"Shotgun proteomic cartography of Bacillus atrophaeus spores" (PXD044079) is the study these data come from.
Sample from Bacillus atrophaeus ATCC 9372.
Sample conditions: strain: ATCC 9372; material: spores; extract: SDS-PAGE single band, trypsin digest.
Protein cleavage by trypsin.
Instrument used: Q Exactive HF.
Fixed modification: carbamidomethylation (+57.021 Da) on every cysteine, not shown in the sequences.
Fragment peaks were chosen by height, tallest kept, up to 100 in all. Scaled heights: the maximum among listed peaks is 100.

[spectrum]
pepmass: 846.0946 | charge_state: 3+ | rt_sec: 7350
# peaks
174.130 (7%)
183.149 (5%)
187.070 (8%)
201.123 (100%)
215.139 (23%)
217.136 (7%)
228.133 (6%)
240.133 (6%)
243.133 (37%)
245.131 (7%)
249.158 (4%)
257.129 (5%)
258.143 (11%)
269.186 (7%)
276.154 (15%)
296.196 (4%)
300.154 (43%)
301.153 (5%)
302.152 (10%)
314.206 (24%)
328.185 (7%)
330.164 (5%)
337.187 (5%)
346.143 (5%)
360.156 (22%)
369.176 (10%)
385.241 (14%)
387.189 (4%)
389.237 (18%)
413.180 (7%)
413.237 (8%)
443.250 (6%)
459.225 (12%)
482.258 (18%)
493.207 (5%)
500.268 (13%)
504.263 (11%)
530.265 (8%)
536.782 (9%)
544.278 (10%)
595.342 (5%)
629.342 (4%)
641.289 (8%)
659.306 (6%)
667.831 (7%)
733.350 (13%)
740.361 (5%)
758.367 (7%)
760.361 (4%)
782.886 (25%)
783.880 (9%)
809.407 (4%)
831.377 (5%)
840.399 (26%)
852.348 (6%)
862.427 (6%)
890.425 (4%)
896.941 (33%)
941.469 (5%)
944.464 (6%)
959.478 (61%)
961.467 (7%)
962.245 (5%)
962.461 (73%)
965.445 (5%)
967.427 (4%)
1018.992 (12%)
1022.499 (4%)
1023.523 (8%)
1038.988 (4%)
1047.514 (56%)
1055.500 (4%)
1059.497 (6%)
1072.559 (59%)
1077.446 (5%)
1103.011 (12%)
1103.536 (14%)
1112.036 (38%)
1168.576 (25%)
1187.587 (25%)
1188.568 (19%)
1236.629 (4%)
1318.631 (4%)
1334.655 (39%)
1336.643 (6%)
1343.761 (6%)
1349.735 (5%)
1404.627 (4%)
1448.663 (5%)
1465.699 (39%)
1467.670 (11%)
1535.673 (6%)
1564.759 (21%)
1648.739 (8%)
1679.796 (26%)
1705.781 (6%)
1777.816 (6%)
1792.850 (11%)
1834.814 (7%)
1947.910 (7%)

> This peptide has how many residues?
Residues: 22.

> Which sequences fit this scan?
  SIIEGIMLDVMFDLPSRDDIEK	99%

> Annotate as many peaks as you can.
187.07: int. EG | 201.12: b(2) | 215.14: int. IE-CO | 217.14: int. IM-CO | 243.13: int. IE | 245.13: int. IM | 258.14: y(2)-H2O | 276.15: y(2) | 296.20: b(3)-H2O | 300.15: int. IEG | 302.15: int. GIM | 314.21: b(3) | 328.19: int. LDV | 346.14: int. DVM | 360.16: int. MLD | 389.24: y(3) | 413.24: int. IIEG | 443.25: b(4) | 459.23: int. MLDV | 482.26: b(5)-H2O | 493.21: int. DVMF | 500.27: b(5) | 504.26: y(4) | 536.78: y(9)++ | 595.34: b(6)-H2O | 667.83: y(11)++ | 733.35: y(12)++ | 758.37: y(6)-NH3 | 782.89: y(13)++ | 840.40: y(14)++ | 862.43: y(7) | 896.94: y(15)++ | 941.47: y(8)-H2O | 959.48: y(8) | 962.46: y(16)++ | 1018.99: y(17)++ | 1038.99: y(18)-NH3++ | 1047.51: y(18)++ | 1072.56: y(9) | 1112.04: y(19)++ | 1168.58: y(20)++ | 1187.59: y(10) | 1334.66: y(11) | 1448.66: y(12)-NH3 | 1465.70: y(12) | 1564.76: y(13) | 1679.80: y(14)

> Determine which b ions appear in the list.
b2, b3, b4 and b5.